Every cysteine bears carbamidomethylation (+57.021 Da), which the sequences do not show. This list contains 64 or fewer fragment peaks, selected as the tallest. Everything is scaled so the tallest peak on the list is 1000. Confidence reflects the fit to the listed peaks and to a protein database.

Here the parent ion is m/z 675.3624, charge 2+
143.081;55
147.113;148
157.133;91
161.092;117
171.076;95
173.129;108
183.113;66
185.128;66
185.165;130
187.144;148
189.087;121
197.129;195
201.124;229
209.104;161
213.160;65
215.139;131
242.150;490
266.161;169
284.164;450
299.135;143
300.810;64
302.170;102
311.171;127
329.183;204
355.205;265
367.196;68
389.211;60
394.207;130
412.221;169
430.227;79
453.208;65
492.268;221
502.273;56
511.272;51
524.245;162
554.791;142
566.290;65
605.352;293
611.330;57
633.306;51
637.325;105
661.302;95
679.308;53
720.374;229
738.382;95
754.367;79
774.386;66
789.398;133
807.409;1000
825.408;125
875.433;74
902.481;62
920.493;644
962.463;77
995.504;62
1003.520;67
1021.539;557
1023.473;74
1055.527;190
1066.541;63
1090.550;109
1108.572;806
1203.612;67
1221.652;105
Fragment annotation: y1 +K (147.113), y3 +AH (355.205), y4 +H (492.268), y5 +L (605.352), y6 +D (720.374), y7 +S (807.409), y8 +L (920.493), y9 +T (1021.539), y9++ (511.272), y10 +S (1108.572), y10++ (554.791), y11 +L (1221.652), y11++ (611.330), b3 +GAL (242.150), b4 +S (329.183), b5 +T (430.227), b10 (995.504), b11 +A (1066.541), b12 +H (1203.612), y2-H2O (266.161), y7-H2O (789.398), y8-H2O (902.481), y9-H2O (1003.520), y9-H2O++ (502.273), y10-H2O (1090.550), b4-H2O (311.171), b5-H2O (412.221), AL-CO internal (157.133), ST-CO internal (161.092), ST-H2O internal (171.076), LS-CO internal (173.129), LS-H2O internal (183.113), AL internal (185.128), TL-CO internal (187.144), ST internal (189.087), TL-H2O internal (197.129), LS internal (201.124), HA internal (209.104), TL internal (215.139), LST internal (302.170), SDLH internal (453.208)
Putative IDs:
1) GALSTLSDLHAHK (confidence 99%)
Calculated monoisotopic mass: 1348.7099 Da | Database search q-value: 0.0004 | Observed mass: 1348.710 Da | Specificity: one end was not made by the enzyme | Order not fixed by the main ion series: G1-A2

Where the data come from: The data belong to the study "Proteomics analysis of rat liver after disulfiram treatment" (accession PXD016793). The sample is from Rattus norvegicus. The sample: strain: Sprague-Dawley; material: liver; treatment: none (standard diet alone); dose: 0 mg/kg body weight; medium: standard diet; time: 12 weeks. Protease used: trypsin. These are HCD spectra acquired on Q Exactive.